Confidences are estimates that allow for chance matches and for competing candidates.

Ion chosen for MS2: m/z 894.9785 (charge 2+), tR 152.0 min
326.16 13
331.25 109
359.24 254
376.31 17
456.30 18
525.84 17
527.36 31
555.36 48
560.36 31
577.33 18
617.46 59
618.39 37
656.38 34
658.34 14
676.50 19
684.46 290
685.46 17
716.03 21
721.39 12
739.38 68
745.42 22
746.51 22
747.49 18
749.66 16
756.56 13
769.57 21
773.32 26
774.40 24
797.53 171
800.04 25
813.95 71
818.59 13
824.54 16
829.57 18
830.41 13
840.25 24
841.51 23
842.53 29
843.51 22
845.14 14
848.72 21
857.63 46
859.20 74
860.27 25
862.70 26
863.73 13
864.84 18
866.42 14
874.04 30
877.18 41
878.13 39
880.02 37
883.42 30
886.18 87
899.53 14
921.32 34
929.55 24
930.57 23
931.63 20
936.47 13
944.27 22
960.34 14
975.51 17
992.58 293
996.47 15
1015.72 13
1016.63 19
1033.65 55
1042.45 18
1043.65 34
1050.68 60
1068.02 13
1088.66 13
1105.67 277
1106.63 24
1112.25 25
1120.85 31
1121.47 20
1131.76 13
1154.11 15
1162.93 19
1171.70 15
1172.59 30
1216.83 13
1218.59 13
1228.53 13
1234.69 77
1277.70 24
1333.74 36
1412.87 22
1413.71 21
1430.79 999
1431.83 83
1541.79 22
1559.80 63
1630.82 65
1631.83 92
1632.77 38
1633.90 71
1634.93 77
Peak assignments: a1 331.25 | b1 359.24 | a3 527.36 | b3 555.36 | a4 656.38 | b4 684.46 | b4+i 685.46 | y13^2 716.03 | y7 739.38 | a5 769.57 | b5 797.53 | p-H2O^2 886.18 | y9 992.58 | b7-NH3 1033.65 | b7 1050.68 | y10 1105.67 | y10+i 1106.63 | y11 1234.69 | b9-NH3 1277.70 | y13-H2O 1412.87 | y13 1430.79 | y13+i 1431.83
Rank 1: [TMT6plex]-EPVEIPRPFGFQSG
Probability: 99%
Mods: a TMT 6/10/11-plex tag on the N-terminus
Elemental formula: C80[13C]4H126N19[15N]O23
Observed mass: 1787.942 Da

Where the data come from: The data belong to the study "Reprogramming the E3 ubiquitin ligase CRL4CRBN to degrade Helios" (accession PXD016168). Source organism: Homo sapiens. Experimental condition: run type: fraction series; strain: Jurkat; material: cells; health: T-cell acute lymphoblastic leukemia cell line; time: 4 hours; tmt channels: vehicle (DMSO) x3, ALV1 1 µM, ALV2 1 µM; fraction: 24. Proteins were digested with trypsin. Instrument and fragmentation method: Orbitrap Fusion Lumos, CID. Expect fragment mass errors of up to 0.5 m/z.